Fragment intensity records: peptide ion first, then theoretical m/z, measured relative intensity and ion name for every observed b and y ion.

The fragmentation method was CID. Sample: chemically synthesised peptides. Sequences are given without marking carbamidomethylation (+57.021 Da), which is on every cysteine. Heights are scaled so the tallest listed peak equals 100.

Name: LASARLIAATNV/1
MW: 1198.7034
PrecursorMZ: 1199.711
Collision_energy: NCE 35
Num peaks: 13
499.30 32 b5
588.34 2 y6
612.38 11 b6
701.42 2 y7
725.47 18 b7
796.50 22 b8
857.52 8 y8
867.54 27 b9
928.56 23 y9
968.59 23 b10
1015.59 25 y10
1082.63 100 b11
1086.63 6 y11

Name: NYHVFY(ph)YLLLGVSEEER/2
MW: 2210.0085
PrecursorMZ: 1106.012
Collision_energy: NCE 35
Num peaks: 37
415.17 9 b3
433.20 3 y3
459.73 1 y8++
514.24 13 b4
562.25 4 y4
572.81 2 y10++
649.28 32 y5
654.35 3 y11++
661.31 5 b5
732.34 1 b11++
748.35 9 y6
775.86 1 y12++
805.37 100 y7
825.39 2 b13++
849.39 3 y13++
889.91 2 b14++
898.93 1 y14++
904.34 11 b6
918.45 53 y8
954.43 9 b15++
967.46 46 y15++
1031.54 48 y9
1048.99 15 y16++
1067.40 31 b7
1144.62 14 y10
1180.49 30 b8
1293.57 46 b9
1307.68 19 y11
1406.65 50 b10
1463.68 13 b11
1550.71 14 y12
1562.74 15 b12
1649.78 2 b13
1697.78 29 y13
1778.82 2 b14
1796.85 10 y14
1907.86 2 b15

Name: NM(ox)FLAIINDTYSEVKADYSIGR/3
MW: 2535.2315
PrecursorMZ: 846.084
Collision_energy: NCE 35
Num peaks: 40
262.09 5 b2
345.22 3 y3
391.20 2 y7++
409.15 13 b3
432.26 1 y4
455.24 4 y8++
504.78 4 y9++
522.24 8 b4
569.30 2 y10++
593.28 9 b5
595.32 5 y5
612.81 4 y11++
694.35 4 y12++
706.36 12 b6
710.35 6 y6
744.87 3 y13++
781.38 11 y7
802.38 16 y14++
819.44 14 b7
859.41 35 y15++
878.43 1 b15++
909.48 4 y8
913.95 1 b16++
915.95 76 y16++
933.49 5 b8
971.47 3 b17++
972.49 64 y17++
1008.55 100 y9
1048.51 3 b9
1053.00 1 b18++
1064.55 45 y19++
1096.51 1 b19++
1138.08 80 y20++
1149.56 3 b10
1153.06 2 b20++
1181.57 2 b21++
1211.60 1 y21++
1224.62 2 y11
1399.66 1 b12
1627.77 2 b14

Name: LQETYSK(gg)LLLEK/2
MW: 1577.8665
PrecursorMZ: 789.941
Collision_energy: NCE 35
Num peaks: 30
242.15 24 b2
276.16 16 y2
371.19 17 b3
389.24 60 y3
429.28 8 y6++
472.24 12 b4
472.79 8 y7++
482.74 4 b7++
502.32 52 y4
539.28 2 b8++
554.32 7 y8++
595.82 11 b9++
604.85 5 y9++
615.41 43 y5
635.30 20 b5
652.37 6 b10++
669.37 35 y10++
716.89 16 b11++
722.34 16 b6
733.40 45 y11++
857.55 36 y6
944.58 90 y7
964.47 17 b7
1077.56 26 b8
1107.64 64 y8
1190.64 48 b9
1208.69 67 y9
1303.73 37 b10
1337.73 100 y10
1432.77 27 b11

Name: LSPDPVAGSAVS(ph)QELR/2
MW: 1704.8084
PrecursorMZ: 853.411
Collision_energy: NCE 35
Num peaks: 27
288.20 3 y2
413.20 4 b4
417.25 2 y3
545.30 5 y4
598.79 25 y11++
609.32 8 b6
647.31 31 y12++
680.36 10 b7
704.83 98 y13++
712.30 12 y5
737.38 5 b8
753.35 100 y14++
796.87 8 y15++
811.37 5 y6
824.41 6 b9
882.41 6 y7
895.45 3 b10
969.44 7 y8
994.52 5 b11
1026.46 21 y9
1097.50 14 y10
1196.57 5 y11
1289.58 1 b13
1293.62 18 y12
1408.65 1 y13
1418.62 1 b14
1531.70 1 b15

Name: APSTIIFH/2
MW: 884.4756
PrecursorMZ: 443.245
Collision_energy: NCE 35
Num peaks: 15
156.08 5 y1
169.10 16 b2
256.13 4 b3
303.15 7 y2
357.18 3 b4
359.20 7 y6++
407.73 100 y7++
416.23 31 y3
470.26 6 b5
529.31 19 y4
583.34 2 b6
630.36 11 y5
717.39 44 y6
730.41 3 b7
814.45 2 y7

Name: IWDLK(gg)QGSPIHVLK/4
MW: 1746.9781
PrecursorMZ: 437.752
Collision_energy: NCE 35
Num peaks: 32
147.11 2 y1
248.67 3 y4++
260.20 2 y2
300.17 17 b2
326.86 4 y9+++
353.73 22 y6++
359.27 4 y3
385.71 18 b5++
397.25 4 y7++
407.58 21 y10+++
415.20 18 b3
425.76 31 y8++
445.27 13 y11+++
449.74 3 b6++
463.91 1 b11+++
478.25 20 b7++
483.61 88 y12+++
489.79 18 y9++
496.32 7 y4
496.94 2 b12+++
521.77 1 b8++
528.28 11 b4
534.63 8 b13+++
545.64 100 y13+++
609.41 1 y5
610.86 8 y10++
667.40 5 y11++
706.46 12 y6
724.91 2 y12++
744.90 1 b12++
770.42 2 b5
850.51 1 y8

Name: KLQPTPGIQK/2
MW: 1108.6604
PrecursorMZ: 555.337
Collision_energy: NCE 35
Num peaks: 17
242.19 12 b2
275.17 6 y2
370.24 22 b3
418.26 2 b8++
434.75 2 y8++
445.28 2 y4
482.28 2 b9++
491.29 2 y9++
542.33 24 y5
568.35 7 b5
643.38 4 y6
722.42 13 b7
740.43 100 y7
835.50 19 b8
868.49 8 y8
963.56 15 b9
981.57 29 y9

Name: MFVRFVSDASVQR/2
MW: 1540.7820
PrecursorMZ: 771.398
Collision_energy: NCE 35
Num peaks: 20
279.12 3 b2
303.18 2 y2
402.25 1 y3
489.28 4 y4
534.29 7 b4
560.32 100 y5
570.78 1 b10++
632.34 3 y11++
675.34 5 y6
681.35 2 b5
762.37 32 y7
780.42 2 b6
861.44 6 y8
867.45 2 b7
982.48 50 b8
1008.51 12 y9
1053.52 2 b9
1140.55 2 b10
1239.62 2 b11
1367.68 1 b12

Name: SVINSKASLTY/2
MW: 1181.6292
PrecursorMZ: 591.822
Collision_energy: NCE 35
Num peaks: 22
182.08 12 y1
187.11 10 b2
283.13 27 y2
300.19 11 b3
396.21 4 y3
414.23 7 b4
442.23 7 y8++
450.76 2 b9++
483.24 9 y4
498.77 100 y9++
501.27 45 b5
548.31 2 y10++
554.28 6 y5
629.36 6 b6
682.38 10 y6
700.40 5 b7
769.41 22 y7
787.43 9 b8
883.45 33 y8
900.51 36 b9
996.54 28 y9
1001.56 32 b10

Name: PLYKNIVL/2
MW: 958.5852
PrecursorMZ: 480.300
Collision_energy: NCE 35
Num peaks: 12
211.14 12 b2
231.17 6 y2
365.22 6 b6++
374.21 4 b3
414.75 100 b7++
458.30 6 y4
502.30 4 b4
586.39 4 y5
729.43 19 b6
749.46 31 y6
828.50 27 b7
862.54 4 y7